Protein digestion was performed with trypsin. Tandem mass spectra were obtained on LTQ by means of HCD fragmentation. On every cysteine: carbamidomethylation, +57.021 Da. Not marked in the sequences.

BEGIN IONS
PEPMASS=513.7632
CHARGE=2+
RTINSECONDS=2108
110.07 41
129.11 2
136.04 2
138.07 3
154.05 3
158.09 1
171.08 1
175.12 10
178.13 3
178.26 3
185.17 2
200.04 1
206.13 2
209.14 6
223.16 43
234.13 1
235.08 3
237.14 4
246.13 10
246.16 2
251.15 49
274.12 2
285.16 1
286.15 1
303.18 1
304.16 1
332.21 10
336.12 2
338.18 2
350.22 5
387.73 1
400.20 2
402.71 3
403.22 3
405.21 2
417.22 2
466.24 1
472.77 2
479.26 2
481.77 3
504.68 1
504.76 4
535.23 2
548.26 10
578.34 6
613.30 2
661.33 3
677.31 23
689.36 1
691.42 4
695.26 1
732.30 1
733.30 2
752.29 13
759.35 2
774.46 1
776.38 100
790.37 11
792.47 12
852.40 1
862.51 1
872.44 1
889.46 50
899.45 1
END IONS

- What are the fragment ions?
  175.12 -> y1 +R, 303.18 -> y2 +Q, 417.22 -> y3 +N, 548.26 -> y4 +M, 677.31 -> y5 +E, 776.38 -> y6 +V, 889.46 -> y7 +L, 251.15 -> b2 +HL, 350.22 -> b3 +V, 479.26 -> b4 +E, 852.40 -> b7 +MNQ, 158.09 -> y1-NH3, 286.15 -> y2-NH3, 400.20 -> y3-NH3, 759.35 -> y6-NH3, 872.44 -> y7-NH3, 332.21 -> b3-H2O, 223.16 -> a2, 504.76 -> parent-H2O²⁺, 110.07 -> imm(H)

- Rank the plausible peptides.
  #1 HLVEMNQR, firm

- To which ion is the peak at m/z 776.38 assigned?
  mz=776.38; ion=y6; description=the last 6 residues (VEMNQR), charge 1+

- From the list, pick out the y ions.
  y1, y2, y3, y4, y5, y6 and y7.

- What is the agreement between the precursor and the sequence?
  Computed m/z 513.7611, giving +4.1 ppm error.